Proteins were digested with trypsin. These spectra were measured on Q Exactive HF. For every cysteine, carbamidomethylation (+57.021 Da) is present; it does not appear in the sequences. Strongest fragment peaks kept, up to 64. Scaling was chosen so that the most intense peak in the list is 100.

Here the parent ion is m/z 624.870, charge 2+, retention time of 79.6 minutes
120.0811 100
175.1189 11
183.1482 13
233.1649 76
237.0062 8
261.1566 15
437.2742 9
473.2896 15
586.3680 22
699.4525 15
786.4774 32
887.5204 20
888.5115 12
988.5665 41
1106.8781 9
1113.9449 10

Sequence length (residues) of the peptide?
It contains 11 residues.

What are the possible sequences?
1. FLTTSLLNLAR - 0.99

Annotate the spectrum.
120.0811 is imm F | 233.1649 is a2 | 988.5665 is y9 | 786.4774 is y7 | 586.3680 is y5 | 887.5204 is y8 | 261.1566 is b2 | 473.2896 is y4 | 699.4525 is y6 | 175.1189 is y1

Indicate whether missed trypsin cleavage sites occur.
None were missed.

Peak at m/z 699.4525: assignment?
m/z 699.4525 is due to y6, that is, the last 6 residues (LLNLAR), charge 1+.

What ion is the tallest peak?
The ion imm F gives the peak at m/z 120.0811; it corresponds to the immonium ion of phenylalanine.

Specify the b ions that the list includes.
b2.